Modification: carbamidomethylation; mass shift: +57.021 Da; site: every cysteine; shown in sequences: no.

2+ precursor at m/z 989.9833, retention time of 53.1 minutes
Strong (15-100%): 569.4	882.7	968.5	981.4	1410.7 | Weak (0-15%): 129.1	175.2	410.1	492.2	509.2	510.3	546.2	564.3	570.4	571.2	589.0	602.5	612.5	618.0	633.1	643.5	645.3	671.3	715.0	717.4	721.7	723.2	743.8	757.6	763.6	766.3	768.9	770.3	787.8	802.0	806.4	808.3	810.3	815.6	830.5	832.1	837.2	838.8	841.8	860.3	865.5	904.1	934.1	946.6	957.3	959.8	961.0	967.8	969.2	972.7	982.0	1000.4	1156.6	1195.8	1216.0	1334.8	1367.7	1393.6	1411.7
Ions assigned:
| m/z | ion |
|---|---|
| 175.2 | y1 |
| 569.4 | y5 |
| 1334.8 | y12 |
| 717.4 | y13++ |
| 882.7 | y17++ |
| 546.2 | b6 |
| 645.3 | b7 |
| 1410.7 | b14 |
| 968.5 | b10-NH3 |
| 1393.6 | b14-NH3 |
| 981.4 | precursor-H2O++ |
| 570.4 | y5 iso1 |
| 1411.7 | b14 iso1 |
Sequence: (+43.01)-GDGSADVVQIRPGDPAPER [0.30]; else none of these [0.70]
Observed mass: 1977.952 Da

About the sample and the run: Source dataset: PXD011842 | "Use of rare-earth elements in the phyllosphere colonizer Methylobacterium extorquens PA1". Origin (species): Methylorubrum extorquens PA1. Sample details: strain: PA1; material: bacterial cells; setting: in planta (Arabidopsis thaliana phyllosphere). Proteins were digested with trypsin. Spectra from Orbitrap Fusion, fragmentation method HCD. Fragments were measured at unit resolution, so match them within 0.5 m/z.